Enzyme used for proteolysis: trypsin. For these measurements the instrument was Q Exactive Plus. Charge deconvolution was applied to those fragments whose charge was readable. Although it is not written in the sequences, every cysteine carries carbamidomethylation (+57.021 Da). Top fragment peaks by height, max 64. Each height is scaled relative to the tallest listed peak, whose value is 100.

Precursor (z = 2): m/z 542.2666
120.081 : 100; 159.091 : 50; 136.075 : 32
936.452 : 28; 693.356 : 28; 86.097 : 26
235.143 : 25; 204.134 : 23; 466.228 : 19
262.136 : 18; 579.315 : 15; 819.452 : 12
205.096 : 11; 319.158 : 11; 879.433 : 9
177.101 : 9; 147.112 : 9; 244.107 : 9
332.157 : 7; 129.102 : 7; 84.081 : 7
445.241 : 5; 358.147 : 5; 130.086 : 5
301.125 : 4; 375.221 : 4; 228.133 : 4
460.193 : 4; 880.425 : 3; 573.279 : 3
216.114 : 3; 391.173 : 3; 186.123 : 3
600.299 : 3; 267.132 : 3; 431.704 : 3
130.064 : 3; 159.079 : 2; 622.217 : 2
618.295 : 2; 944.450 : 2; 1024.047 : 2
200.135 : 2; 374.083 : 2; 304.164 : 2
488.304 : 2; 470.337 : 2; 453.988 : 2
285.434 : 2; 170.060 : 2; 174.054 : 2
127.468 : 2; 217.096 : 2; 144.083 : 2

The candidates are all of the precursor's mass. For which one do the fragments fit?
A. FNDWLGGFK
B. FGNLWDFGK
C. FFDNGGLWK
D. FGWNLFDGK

The answer is D.

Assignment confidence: 0.99
Annotated peaks:
84.081,imm K-17
86.097,imm L/I
120.081,imm F
129.102,y1-18
130.086,y1-17
147.112,y1
159.091,imm W
177.101,a2
186.123,y2-18
204.134,y2
205.096,b2
216.114,GW-28 internal
228.133,NL internal
244.107,GW internal
319.158,y3
358.147,GWN internal
391.173,b3
431.704,y7-17(2+)
466.228,y4
579.315,y5
618.295,b5
693.356,y6
879.433,y7
936.452,y8